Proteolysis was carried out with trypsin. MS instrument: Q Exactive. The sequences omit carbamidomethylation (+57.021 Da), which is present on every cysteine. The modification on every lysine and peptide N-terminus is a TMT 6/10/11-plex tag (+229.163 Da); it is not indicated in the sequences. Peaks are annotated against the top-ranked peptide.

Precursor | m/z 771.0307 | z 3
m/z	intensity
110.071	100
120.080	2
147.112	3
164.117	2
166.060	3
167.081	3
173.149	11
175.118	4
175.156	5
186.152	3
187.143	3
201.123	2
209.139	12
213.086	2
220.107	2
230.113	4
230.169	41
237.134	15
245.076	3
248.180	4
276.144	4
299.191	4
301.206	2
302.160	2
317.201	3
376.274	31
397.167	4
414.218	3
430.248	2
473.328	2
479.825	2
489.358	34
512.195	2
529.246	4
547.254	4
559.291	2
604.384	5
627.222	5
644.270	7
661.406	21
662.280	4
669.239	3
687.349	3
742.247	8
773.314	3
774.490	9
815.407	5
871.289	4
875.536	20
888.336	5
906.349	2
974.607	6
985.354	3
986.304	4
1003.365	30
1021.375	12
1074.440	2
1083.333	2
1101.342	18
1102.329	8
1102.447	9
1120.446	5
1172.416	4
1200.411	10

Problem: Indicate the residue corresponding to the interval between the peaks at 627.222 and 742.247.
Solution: Observed difference: 115.025. Matching residue: aspartate (D). Residue mass: 115.027.

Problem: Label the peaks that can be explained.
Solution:
m/z 376.274: y1 +K
m/z 489.358: y2 +I
m/z 604.384: y3 +D
m/z 661.406: y4 +G
m/z 774.490: y5 +I
m/z 875.536: y6 +T
m/z 974.607: y7 +V
m/z 397.167: b1 +S[Phospho]
m/z 512.195: b2 +D
m/z 627.222: b3 +D
m/z 742.247: b4 +D
m/z 871.289: b5 +E
m/z 1101.342: b7 +DD
m/z 1200.411: b8 +V
m/z 669.239: b9++ +H
m/z 414.218: b2-H3PO4
m/z 529.246: b3-H3PO4
m/z 644.270: b4-H3PO4
m/z 773.314: b5-H3PO4
m/z 888.336: b6-H3PO4
m/z 1003.365: b7-H3PO4
m/z 1083.333: b7-H2O
m/z 1172.416: a8
m/z 201.123: int(VT)
m/z 209.139: int(VH-CO)
m/z 237.134: int(VH)
m/z 245.076: int(DE)
m/z 110.071: H immonium
m/z 230.169: cleaved tag

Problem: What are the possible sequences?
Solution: {"S[Phospho]DDDEDDVHVTIGDIK": 0.99}

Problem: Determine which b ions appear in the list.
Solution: b1, b2, b3, b4, b5, b7, b8 and b9.

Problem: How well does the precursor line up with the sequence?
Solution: Calculated m/z: 771.0296; error: +1.4 ppm.